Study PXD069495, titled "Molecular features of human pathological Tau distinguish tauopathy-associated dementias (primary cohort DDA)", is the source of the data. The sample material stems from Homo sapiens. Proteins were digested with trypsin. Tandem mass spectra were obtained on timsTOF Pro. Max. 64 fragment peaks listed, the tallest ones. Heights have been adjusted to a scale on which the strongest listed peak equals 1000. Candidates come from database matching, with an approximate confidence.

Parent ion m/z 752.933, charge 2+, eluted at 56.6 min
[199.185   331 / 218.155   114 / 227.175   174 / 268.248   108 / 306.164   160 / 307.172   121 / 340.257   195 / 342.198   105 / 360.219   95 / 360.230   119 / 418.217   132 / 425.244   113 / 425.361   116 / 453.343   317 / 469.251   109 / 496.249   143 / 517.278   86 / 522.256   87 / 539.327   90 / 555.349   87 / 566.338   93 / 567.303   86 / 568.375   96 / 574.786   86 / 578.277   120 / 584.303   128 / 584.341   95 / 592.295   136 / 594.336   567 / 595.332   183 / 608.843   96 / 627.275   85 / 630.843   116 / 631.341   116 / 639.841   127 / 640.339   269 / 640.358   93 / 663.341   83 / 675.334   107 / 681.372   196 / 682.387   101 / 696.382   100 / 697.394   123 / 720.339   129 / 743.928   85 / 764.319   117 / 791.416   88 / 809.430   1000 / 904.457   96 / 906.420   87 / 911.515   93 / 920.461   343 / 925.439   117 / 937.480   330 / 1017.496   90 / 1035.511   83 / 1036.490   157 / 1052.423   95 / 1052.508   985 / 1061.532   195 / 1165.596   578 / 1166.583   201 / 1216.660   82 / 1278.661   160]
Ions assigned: {"360.22": "y4", "594.34": "y6 +PH", "681.37": "y7 +S", "809.43": "y9 +GA", "937.48": "y10 +Q", "469.25": "y10²⁺", "1052.51": "y11 +D", "1165.60": "y12 +L", "1278.66": "y13 +L", "639.84": "y13²⁺", "696.38": "y14²⁺ +L", "227.18": "b2 +LL", "340.26": "b3 +L", "453.34": "b4 +L", "568.38": "b5 +D", "911.52": "b9", "1216.66": "b12 +PHA", "608.84": "b12²⁺", "791.42": "y9-H2O", "920.46": "y10-NH3", "574.79": "y12-NH3²⁺", "630.84": "y13-H2O²⁺", "631.34": "y13-NH3²⁺", "743.93": "precursor-H2O²⁺"}
Likeliest peptide: LLLLDQGASPHAAAK (firm)
Mods: none | Molecular formula: C67H113N19O20 | Calculated mass: 1503.8409 Da | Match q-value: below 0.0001 | Protein match: Ankyrin-3 (ANK3, Q12955) | Residues: 615-629 | Species: Homo sapiens | Observed mass: 1503.851 Da | Specificity: one end was not made by the enzyme | Order not shown by the fragments: G7-A8, P10-H11, A13-K15